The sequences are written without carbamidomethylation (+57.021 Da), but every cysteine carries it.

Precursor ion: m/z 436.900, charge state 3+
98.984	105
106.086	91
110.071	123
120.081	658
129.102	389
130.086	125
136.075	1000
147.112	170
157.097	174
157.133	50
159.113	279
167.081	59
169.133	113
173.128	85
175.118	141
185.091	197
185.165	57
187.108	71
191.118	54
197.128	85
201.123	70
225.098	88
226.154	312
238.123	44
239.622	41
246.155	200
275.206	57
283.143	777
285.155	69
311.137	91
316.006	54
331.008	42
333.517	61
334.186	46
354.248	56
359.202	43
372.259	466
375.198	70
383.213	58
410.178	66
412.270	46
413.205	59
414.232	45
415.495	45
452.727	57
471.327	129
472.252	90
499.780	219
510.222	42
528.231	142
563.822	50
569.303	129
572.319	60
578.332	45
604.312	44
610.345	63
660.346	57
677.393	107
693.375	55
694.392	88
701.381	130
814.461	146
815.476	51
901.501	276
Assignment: YFPSIDDVPKK (prob. 99%)
Modified residues: none | Monoisotopic mass: 1307.6762 Da | Explained intensity: 67% | Species: Bacillus atrophaeus | Order taken from the database: Y1-F2
Fragment matches:
98.984	105 = n/a
106.086	91 = n/a
110.071	123 = n/a
120.081	658 = F immonium
129.102	389 = y1-H2O
130.086	125 = y1-NH3
136.075	1000 = Y immonium
147.112	170 = y1
157.097	174 = int(PS-CO)
157.133	50 = n/a
159.113	279 = n/a
167.081	59 = int(PS-H2O)
169.133	113 = int(VP-CO)
173.128	85 = int(SI-CO)
175.118	141 = n/a
185.091	197 = int(PS)
185.165	57 = n/a
187.108	71 = n/a
191.118	54 = n/a
197.128	85 = int(VP)
201.123	70 = int(SI)
225.098	88 = n/a
226.154	312 = int(PK)
238.123	44 = n/a
239.622	41 = n/a
246.155	200 = n/a
275.206	57 = y2
283.143	777 = a2
285.155	69 = n/a
311.137	91 = b2
316.006	54 = n/a
331.008	42 = n/a
333.517	61 = n/a
334.186	46 = n/a
354.248	56 = y3-H2O
359.202	43 = n/a
372.259	466 = y3
375.198	70 = n/a
383.213	58 = n/a
410.178	66 = n/a
412.270	46 = n/a
413.205	59 = int(PSID)
414.232	45 = n/a
415.495	45 = n/a
452.727	57 = n/a
471.327	129 = y4
472.252	90 = n/a
499.780	219 = y9 2+
510.222	42 = n/a
528.231	142 = int(PSIDD)
563.822	50 = n/a
569.303	129 = n/a
572.319	60 = n/a
578.332	45 = n/a
604.312	44 = n/a
610.345	63 = n/a
660.346	57 = n/a
677.393	107 = n/a
693.375	55 = n/a
694.392	88 = n/a
701.381	130 = y6
814.461	146 = y7
815.476	51 = n/a
901.501	276 = y8

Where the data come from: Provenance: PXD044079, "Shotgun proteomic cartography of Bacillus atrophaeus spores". The sample comes from Bacillus atrophaeus ATCC 9372. Recorded for this sample: strain: ATCC 9372; material: spores; extract: SDS-PAGE single band, trypsin digest. Proteolytic enzyme: trypsin. Run on Q Exactive HF.